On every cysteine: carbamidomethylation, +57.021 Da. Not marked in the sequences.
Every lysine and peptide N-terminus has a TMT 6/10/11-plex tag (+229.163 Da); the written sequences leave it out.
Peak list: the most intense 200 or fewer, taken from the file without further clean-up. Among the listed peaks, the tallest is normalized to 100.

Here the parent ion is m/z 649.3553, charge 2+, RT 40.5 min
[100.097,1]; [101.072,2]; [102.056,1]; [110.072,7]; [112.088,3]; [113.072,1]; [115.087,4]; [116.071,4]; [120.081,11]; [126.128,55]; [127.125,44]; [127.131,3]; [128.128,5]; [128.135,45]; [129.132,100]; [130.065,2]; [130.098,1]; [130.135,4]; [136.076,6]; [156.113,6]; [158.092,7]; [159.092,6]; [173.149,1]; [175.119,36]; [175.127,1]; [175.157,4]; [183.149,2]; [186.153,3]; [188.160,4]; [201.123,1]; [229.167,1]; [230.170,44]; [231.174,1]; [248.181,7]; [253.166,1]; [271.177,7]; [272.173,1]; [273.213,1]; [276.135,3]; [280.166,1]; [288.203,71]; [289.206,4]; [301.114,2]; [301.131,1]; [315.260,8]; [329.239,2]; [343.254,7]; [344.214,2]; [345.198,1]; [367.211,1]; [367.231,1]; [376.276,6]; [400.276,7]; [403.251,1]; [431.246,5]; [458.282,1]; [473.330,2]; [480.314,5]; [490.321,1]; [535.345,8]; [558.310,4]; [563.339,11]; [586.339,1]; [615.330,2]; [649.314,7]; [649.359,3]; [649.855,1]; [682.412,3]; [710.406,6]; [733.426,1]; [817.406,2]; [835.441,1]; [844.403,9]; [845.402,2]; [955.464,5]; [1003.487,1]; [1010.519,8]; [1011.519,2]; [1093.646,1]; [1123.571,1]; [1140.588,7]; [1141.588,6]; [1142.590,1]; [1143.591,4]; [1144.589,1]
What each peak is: 175.119 is y1 | 288.203 is y2 | 955.464 is y8 | 343.254 is b1 | 400.276 is b2 | 563.339 is b3 | 710.406 is b4 | 1010.519 is b7 | 158.092 is y1-NH3 | 271.177 is y2-NH3 | 315.260 is a1 | 535.345 is a3 | 682.412 is a4 | 649.359 is precursor^2 | 276.135 is internal FQ | 301.114 is internal QGD | 101.072 is imm(Q) | 112.088 is imm(R-NH3) | 120.081 is imm(F) | 136.076 is imm(Y) | 230.170 is tag ion | 126.128 is reporter | 127.125 is reporter | 127.131 is reporter | 128.128 is reporter | 128.135 is reporter | 129.132 is reporter | 130.135 is reporter | 231.174 is tag ion 13C | 289.206 is y2 13C | 649.855 is precursor^2 13C | 1011.519 is b7 13C
Best candidate: IGYFQGDIR [99%]
Mods: only the fixed ones
Elemental formula: C57[13C]4H93N14[15N]O16
Theoretical neutral mass: 1296.7029 Da
Precursor neutral mass: 1296.696 Da
Stretches of unproven order: Q5-D7

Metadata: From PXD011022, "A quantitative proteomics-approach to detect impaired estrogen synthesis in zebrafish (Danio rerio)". The sample comes from Danio rerio. Experimental condition: material: testis; time: 21 days exposure. Digest: trypsin. Instrument = Q Exactive.